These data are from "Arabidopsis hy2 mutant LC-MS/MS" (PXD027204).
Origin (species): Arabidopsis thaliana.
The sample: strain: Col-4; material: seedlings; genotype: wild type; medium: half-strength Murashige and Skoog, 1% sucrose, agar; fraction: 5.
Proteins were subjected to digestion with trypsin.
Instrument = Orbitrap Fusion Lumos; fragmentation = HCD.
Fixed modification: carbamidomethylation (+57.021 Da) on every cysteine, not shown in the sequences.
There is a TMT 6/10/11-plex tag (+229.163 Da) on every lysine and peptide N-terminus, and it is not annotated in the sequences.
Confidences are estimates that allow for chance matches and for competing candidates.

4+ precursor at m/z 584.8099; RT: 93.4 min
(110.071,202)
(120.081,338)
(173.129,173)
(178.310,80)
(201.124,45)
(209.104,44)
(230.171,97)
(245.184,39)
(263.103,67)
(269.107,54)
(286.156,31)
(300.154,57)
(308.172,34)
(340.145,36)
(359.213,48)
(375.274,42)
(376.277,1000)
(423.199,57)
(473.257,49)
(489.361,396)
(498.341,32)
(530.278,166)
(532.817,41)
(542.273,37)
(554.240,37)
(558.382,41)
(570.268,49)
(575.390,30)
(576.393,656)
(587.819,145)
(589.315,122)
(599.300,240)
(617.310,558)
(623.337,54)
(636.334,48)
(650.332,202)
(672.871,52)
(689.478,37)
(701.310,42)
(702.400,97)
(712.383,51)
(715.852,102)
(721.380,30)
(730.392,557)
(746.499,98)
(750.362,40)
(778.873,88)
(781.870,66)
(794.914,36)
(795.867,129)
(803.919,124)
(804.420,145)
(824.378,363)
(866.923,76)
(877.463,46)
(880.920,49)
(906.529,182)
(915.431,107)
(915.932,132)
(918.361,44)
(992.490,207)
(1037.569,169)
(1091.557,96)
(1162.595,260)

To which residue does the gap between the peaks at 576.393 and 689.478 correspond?
The gap amounts to 113.085; the matching residue is leucine or isoleucine (L/I) at residue mass 113.084.

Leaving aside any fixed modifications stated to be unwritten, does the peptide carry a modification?
No, none to report.

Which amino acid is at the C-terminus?
K = lysine.

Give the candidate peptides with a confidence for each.
  ENGSLFDVAHMCGLSLK (very strong, 99%)

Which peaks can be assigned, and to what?
y1 376.277
y2 489.361
y2++ 245.184
y3 576.393
y4 689.478
y5 746.499
y6 906.529
y7 1037.569
y8++ 587.819
y9++ 623.337
y10++ 672.871
y12++ 803.919
b1 359.213
b2 473.257
b3 530.278
b4 617.310
b5 730.392
b6 877.463
b7 992.490
b8 1091.557
b9 1162.595
b10++ 650.332
b11++ 715.852
b12++ 795.867
b13++ 824.378
b14++ 880.920
y3-H2O 558.382
y11-H2O++ 721.380
y12-H2O++ 794.914
b4-H2O 599.300
b5-H2O 712.383
b15-H2O++ 915.431
a4 589.315
a5 702.400
int. SL-CO 173.129
int. SL 201.124
int. AH 209.104
int. FD 263.103
int. HM 269.107
int. VAH 308.172
int. AHM 340.145
int. DVAH 423.199
imm. H 110.071
imm. F 120.081
whole tag 230.171
y12++ isotope 804.420
b15-H2O++ isotope 915.932

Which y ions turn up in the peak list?
y1, y2, y3, y4, y5, y6, y7, y8, y9, y10 and y12.

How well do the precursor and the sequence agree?
The error is +1.5 ppm relative to the theoretical m/z of 584.8090.

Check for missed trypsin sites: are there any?
No missed sites.